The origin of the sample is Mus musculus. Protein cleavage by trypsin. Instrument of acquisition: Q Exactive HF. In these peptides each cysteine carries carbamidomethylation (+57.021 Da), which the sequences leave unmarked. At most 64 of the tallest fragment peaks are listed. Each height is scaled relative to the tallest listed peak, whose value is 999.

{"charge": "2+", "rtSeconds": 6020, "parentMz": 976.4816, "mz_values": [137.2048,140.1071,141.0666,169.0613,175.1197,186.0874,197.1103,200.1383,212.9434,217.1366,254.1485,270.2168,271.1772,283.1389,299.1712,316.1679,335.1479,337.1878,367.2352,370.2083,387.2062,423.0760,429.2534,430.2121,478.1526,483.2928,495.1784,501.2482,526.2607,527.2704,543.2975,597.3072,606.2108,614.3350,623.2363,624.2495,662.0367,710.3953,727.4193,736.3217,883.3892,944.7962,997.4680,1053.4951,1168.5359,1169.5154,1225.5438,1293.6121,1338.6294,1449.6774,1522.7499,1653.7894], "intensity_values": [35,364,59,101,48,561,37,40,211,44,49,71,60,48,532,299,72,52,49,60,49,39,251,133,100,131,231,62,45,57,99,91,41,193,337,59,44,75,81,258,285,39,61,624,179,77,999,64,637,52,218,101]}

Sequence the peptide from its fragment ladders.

The uncharged mass of the precursor at m/z 976.4816 (2+) is 1950.949 Da.

Here is the y series, read from the C-terminus and starting from water plus a proton (19.018):
y1 175.1197: +156.1019 = R
y2 335.1479: +160.0282 = C(+57.02)
y3 495.1784: +160.0305 = C(+57.02)
y4 623.2363: +128.0579 = Q
y5 736.3217: +113.0854 = L/I
y6 883.3892: +147.0675 = F
y8 1053.4951: +170.1059 = possibly A + V, or G + L/I (order not shown)
y10 1225.5438: +172.0487 = possibly D + G (order not shown)
y11 1338.6294: +113.0856 = L/I
y(n) 1522.7499: +184.1205 = possibly A + L/I (order not shown)
y(n) 1653.7894: +131.0395 = M
Beyond the last y ion, up to the whole peptide (MH+): 298.17 = an unassigned stretch

b series, N-terminal end first, starting from the mass of a proton (1.007):
b2 186.0874: +185.0801 = possibly A + N, or G + Q (order not shown)
b3 299.1712: +113.0838 = L/I
b4 430.2121: +131.0409 = M
b(n) 614.3350: +184.1229 = possibly A + L/I (order not shown)
b(n) 727.4193: +113.0843 = L/I

Reading, N- to C-terminus: [185.0801 Da]LM[184.1229 Da]L[172.0487 Da][170.1059 Da]FLQCCR (unresolved stretches are given as masses). Leu and Ile weigh the same, so both are written L.

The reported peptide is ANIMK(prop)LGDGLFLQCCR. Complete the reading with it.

185.0801 = AN (calculated 185.080)
184.1229 = K(prop) (calculated 184.121)
172.0487 = GD (calculated 172.048)
170.1059 = GL (calculated 170.106)
The whole peptide comes to 1950.948 Da, against 1950.949 measured.

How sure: 0.90
Annotated peaks: 169.0613 b2-NH3, 175.1197 y1, 186.0874 b2, 271.1772 a3, 299.1712 b3, 316.1679 MK(prop) internal, 335.1479 y2, 429.2534 IMK(prop) internal, 430.2121 b4, 478.1526 y3-NH3, 495.1784 y3, 543.2975 NIMK(prop) internal, 597.3072 b5-NH3, 606.2108 y4-NH3, 614.3350 b5, 623.2363 y4, 710.3953 b6-NH3, 727.4193 b6, 736.3217 y5, 883.3892 y6, 1053.4951 y8, 1225.5438 y10, 1338.6294 y11, 1522.7499 y12, 1653.7894 y13